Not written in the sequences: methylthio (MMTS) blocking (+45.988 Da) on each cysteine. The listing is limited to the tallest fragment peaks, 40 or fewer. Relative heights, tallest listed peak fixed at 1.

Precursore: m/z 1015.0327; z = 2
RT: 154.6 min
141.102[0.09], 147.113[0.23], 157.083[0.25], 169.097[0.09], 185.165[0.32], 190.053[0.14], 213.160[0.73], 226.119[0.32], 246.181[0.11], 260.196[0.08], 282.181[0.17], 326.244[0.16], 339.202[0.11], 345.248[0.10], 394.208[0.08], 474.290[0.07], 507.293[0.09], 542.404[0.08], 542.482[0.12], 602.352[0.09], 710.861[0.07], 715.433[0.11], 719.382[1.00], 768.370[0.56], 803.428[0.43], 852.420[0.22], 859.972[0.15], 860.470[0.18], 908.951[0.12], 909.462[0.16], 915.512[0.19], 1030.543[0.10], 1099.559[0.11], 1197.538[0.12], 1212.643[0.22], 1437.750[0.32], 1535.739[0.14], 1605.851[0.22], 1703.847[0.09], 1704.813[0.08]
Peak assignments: 147.113: y1 +K; 246.181: y2 +V; 345.248: y3 +V; 474.290: y4 +E; 602.352: y5 +Q; 715.433: y6 +L; 915.512: y8 +AE; 1030.543: y9 +D; 1197.538: y10 +S(ph); 1535.739: y13 +PQI; 768.370: y13++; 852.420: y15++ +PA; 908.951: y16++ +L; 213.160: b2 +LV; 326.244: b3 +L; 1099.559: y10-H3PO4; 1212.643: y11-H3PO4; 1437.750: y13-H3PO4; 719.382: y13-H3PO4++; 1605.851: y15-H3PO4; 803.428: y15-H3PO4++; 859.972: y16-H3PO4++; 185.165: a2; 141.102: PA-CO internal; 169.097: PA internal; 226.119: PQ internal; 282.181: LPA internal; 339.202: PQI internal; 394.208: PAPQ internal; 507.293: PAPQI internal; 860.470: y16-H3PO4++ isotope
Ranking:
  LVLPAPQIS(ph)DAELQEVVK: almost certain
PTMs: phosphorylation on S9 | Molecular formula: C88H150N21O31P | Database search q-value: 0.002 | Source protein: Cell division cycle 5-like protein (CDC5L, Q99459) | Organism: Homo sapiens | Residues the ladder does not order: L1-V2, P4-A5, P6-I8, A11-E12

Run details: Sample: Homo sapiens. Sample conditions: strain: HEK293T; material: cells (anti-FLAG immunoprecipitate); time: 48 h after transfection. The peptides come from proteins digested with trypsin. Instrument used: Q Exactive. Fragmentation used: HCD.